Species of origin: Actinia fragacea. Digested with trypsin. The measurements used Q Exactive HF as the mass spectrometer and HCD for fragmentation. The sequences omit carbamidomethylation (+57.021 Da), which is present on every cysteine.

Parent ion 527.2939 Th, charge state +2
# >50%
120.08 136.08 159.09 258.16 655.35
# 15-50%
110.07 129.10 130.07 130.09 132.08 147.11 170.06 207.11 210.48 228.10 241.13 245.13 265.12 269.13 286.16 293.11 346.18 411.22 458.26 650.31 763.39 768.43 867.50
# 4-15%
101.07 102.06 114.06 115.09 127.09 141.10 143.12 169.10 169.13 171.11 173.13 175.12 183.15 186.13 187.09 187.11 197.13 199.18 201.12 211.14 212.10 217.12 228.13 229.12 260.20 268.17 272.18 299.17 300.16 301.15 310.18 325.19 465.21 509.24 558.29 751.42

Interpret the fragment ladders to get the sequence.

Converting the precursor at m/z 527.2939 (2+) to neutral mass gives 1052.573 Da.

The y series goes from the C-terminus, and its starting value is water plus a proton (19.018):
y1 147.11: +128.09 = K
y2 310.18: +163.07 = Y
y3 411.22: +101.04 = T
y4 558.29: +147.07 = F
y5 655.35: +97.06 = P
y6 768.43: +113.08 = L/I
y7 867.50: +99.07 = V
Difference between MH+ and the last y ion: 186.08 = W

With a calculated mass of 1052.570 Da, WVIPFTYK is the matched peptide. The masses do not tell L from I, so that choice is not read from the ladders.

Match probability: 0.99
Ions assigned:
ion	m/z
Imm-F	120.08
y1-H2O+	129.10
y1-NH3+	130.09
Imm-Y	136.08
y1+	147.11
Imm-W	159.09
internal IP-CO	183.15
internal IP	211.14
internal PF	245.13
a2+	258.16
internal TY	265.12
b2+	286.16
y2+	310.18
internal PFT	346.18
y3+	411.22
internal PFTY	509.24
y4+	558.29
y5+	655.35
y6+	768.43
y7+	867.50